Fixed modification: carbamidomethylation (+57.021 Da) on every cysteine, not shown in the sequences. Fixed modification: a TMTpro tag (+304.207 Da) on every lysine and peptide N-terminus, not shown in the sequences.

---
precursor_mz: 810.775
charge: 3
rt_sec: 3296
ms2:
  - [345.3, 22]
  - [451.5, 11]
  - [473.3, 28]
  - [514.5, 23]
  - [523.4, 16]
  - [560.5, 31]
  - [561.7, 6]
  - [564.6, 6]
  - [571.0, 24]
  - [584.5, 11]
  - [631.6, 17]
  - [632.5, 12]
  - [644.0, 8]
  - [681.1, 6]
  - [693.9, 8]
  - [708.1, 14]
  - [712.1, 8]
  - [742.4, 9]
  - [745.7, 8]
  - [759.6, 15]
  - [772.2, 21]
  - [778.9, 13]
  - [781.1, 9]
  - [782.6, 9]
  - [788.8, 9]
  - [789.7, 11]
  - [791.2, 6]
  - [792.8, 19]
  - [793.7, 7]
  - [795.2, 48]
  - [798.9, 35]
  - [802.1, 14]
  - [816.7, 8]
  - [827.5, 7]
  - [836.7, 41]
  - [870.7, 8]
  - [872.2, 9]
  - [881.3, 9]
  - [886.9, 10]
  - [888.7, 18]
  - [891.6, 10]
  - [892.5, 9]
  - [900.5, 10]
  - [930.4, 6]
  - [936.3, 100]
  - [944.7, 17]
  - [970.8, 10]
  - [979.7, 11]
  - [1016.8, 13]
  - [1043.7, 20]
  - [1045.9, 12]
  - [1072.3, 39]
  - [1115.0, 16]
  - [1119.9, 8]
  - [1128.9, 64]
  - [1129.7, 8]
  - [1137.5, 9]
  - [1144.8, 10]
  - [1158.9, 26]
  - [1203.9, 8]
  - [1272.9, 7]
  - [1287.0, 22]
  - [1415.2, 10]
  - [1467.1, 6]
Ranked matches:
1. QAQLAQTLQQQEQASQGLR 99%
Modifications: only the fixed ones | Formula: C95[13C]7H173N31[15N]2O35 | Calculated monoisotopic mass: 2429.2947 Da | Explained intensity: 58% | Cleavages seen: 15 of 18 | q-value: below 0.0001 | From protein: Nuclear mitotic apparatus protein 1 (NUMA1, Q14980) | Protein positions: 532-550 | Species: Homo sapiens | Precursor neutral mass: 2429.303 Da | Order not shown by the fragments: Q1-L4
Fragment matches:
y3: 345.3
y4: 473.3
y5: 560.5
y6: 631.6
b9^2+: 644.0
b10^2+: 708.1
b4: 745.7
y7: 759.6
b11^2+: 772.2
b5: 816.7
b12-H2O^2+: 827.5
b12^2+: 836.7
y8-H2O: 870.7
y8: 888.7
b14^2+: 936.3
b6: 944.7
b15-H2O^2+: 970.8
b15^2+: 979.7
y9: 1016.8
b16^2+: 1043.7
b7: 1045.9
b17^2+: 1072.3
b18-H2O^2+: 1119.9
b18^2+: 1128.9
y10: 1144.8
b8: 1158.9
y11: 1272.9
b9: 1287.0

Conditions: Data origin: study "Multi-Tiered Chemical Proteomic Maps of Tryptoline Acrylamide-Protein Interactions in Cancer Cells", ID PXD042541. The sample originates from Homo sapiens. Experimental condition: strain: Ramos; material: cells. The enzyme used for digestion was trypsin. Peptide fragmentation: CID. Expect fragment mass errors of up to 0.5 m/z.